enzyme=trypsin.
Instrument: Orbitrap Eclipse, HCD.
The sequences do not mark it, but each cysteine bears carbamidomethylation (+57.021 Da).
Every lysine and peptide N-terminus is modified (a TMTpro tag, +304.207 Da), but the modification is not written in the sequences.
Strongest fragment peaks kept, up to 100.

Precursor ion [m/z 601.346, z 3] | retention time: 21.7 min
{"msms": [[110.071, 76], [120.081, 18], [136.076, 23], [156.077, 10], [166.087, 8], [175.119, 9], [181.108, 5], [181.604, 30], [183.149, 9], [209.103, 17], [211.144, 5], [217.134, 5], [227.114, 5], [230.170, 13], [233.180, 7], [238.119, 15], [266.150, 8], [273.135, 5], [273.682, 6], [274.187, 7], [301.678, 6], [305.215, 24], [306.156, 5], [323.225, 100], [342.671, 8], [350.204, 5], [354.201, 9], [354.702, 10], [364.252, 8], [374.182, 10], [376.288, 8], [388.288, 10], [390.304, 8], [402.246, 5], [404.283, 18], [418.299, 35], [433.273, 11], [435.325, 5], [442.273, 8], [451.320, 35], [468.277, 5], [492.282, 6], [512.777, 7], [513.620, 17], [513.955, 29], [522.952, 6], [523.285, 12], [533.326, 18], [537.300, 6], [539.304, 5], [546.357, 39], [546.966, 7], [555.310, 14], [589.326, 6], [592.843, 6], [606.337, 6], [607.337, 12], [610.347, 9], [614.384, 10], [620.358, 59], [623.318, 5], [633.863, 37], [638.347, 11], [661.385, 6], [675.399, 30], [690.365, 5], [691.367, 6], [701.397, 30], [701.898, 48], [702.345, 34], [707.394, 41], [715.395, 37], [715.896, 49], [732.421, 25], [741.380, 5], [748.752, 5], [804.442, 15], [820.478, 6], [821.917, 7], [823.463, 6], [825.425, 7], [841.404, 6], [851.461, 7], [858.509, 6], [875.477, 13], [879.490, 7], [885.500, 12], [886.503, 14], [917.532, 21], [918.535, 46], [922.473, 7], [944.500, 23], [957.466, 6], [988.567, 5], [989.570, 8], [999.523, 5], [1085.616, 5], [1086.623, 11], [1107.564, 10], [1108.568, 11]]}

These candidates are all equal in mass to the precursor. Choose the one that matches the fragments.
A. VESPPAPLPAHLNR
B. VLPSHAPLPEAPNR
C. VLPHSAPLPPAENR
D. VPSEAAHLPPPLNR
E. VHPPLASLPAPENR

(A)
The b and y ions that match come to 14 for A, 2 for B, 2 for C, 5 for D and 2 for E.

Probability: 99%
What each peak is: imm(H) 110.071, b3 620.358, y6 707.394, tag ion 305.215, y8 917.532, b2 533.326, b1 404.283, b6+i 886.503, b6 885.500, y1 175.119, y5 610.347, y6^2 354.201, internal PPA 266.150, a1 376.288, y13-17^2 691.367, y7 820.478, y6-17 690.365, y9 988.567, y4 539.304, y3 402.246, internal PAH 306.156, y10 1085.616